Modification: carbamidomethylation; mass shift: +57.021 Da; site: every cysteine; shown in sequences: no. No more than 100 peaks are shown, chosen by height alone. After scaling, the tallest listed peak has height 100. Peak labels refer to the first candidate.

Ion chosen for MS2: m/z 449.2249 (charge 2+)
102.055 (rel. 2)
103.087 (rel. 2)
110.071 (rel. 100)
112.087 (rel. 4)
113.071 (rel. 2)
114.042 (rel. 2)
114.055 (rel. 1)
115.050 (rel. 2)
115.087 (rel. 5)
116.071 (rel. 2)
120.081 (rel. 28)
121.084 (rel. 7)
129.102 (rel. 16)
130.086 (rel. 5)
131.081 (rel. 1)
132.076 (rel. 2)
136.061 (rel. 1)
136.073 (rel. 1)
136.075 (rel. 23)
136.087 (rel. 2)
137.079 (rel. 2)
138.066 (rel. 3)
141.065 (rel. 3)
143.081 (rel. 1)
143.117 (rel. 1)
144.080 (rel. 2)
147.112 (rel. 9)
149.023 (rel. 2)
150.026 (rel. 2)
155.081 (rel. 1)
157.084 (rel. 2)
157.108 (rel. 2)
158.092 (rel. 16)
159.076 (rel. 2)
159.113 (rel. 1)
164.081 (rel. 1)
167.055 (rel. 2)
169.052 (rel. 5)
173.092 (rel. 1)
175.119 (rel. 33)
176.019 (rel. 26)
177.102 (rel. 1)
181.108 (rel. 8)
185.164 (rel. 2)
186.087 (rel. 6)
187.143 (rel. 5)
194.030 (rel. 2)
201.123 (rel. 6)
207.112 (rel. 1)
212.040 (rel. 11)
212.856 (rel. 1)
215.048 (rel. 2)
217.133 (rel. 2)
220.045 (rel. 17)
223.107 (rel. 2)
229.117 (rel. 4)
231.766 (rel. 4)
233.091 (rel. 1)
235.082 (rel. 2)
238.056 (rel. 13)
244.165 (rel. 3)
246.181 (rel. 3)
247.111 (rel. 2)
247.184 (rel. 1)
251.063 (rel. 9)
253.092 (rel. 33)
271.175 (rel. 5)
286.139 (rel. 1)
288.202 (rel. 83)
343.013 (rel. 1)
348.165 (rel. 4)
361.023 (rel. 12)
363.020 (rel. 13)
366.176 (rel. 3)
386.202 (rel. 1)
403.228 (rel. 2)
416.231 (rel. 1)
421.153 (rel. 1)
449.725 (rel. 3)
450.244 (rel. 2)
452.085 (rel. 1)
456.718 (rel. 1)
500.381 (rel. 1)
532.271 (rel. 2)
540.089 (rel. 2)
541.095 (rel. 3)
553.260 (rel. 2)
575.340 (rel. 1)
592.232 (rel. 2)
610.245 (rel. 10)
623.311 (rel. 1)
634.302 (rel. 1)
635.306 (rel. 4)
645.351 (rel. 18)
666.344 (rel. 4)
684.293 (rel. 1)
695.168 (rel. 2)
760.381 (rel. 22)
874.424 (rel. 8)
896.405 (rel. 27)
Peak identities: 102.055 is immonium E, 110.071 is immonium H, 112.087 is immonium R-NH3, 157.108 is y1-H2O, 158.092 is y1-NH3, 175.119 is y1, 201.123 is DI-CO internal, 229.117 is DI internal, 235.082 is b2-H2O, 253.092 is b2, 271.175 is y2-NH3, 288.202 is y2, 348.165 is b3-H2O, 366.176 is b3, 386.202 is y3-NH3, 403.228 is y3, 532.271 is y4, 592.232 is b5-H2O, 610.245 is b5, 645.351 is y5, 760.381 is y6
Call: HDIEDLR - near certain, 99%
Mods: none; Calculated monoisotopic mass: 896.4352 Da; Precursor error: +0.1 ppm; Share of listed intensity explained: 50%; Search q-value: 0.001; Source protein: Centrosomal protein of 85 kDa (Cep85, Q8BMK0); Location: 737-743; Taxon: Mus musculus; Neutral mass: 896.435 Da; Stretches of unproven order: none

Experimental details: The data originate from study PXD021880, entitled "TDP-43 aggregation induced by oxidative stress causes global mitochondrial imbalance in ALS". Source organism: Mus musculus. Cleaved with trypsin. What were the spectra measured on? Q Exactive HF. The software merged each recognised isotope cluster into one peak at charge 1.